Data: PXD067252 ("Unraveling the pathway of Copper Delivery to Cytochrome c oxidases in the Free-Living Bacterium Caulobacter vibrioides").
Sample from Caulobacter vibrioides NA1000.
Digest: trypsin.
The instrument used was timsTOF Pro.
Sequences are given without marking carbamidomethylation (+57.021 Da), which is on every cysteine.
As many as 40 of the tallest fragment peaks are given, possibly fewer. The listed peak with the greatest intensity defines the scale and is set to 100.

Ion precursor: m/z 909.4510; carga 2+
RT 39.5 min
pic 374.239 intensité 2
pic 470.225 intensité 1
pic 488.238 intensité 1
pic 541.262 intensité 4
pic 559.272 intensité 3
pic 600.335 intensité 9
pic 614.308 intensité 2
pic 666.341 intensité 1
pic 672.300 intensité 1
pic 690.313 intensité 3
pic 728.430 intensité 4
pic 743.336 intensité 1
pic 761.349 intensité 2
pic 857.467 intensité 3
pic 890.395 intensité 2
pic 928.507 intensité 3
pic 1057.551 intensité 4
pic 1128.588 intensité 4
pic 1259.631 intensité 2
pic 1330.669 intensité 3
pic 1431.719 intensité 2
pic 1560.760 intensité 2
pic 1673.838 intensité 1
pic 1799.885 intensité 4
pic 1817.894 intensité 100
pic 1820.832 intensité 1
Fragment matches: {"y4": 374.239, "y6 +PE": 600.335, "y7 +K": 728.430, "y8 +E": 857.467, "y9 +A": 928.507, "y10 +E": 1057.551, "y11 +A": 1128.588, "y12 +M": 1259.631, "y13 +A": 1330.669, "y14 +T": 1431.719, "y15 +E": 1560.760, "y16 +L": 1673.838, "b5": 488.238, "b6 +A": 559.272, "b7 +M": 690.313, "b8 +A": 761.349, "b9 +E": 890.395, "b5-H2O": 470.225, "b6-H2O": 541.262, "b7-H2O": 672.300, "b8-H2O": 743.336, "p": 1817.894}
Likeliest peptide: GSLETAMAEAEKPEGAVK
Certainty: 0.99
Molecular formula: C76H128N20O29S | Calculated monoisotopic mass: 1816.8877 Da | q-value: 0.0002 | Observed mass: 1816.887 Da | Termini: one end was not made by the enzyme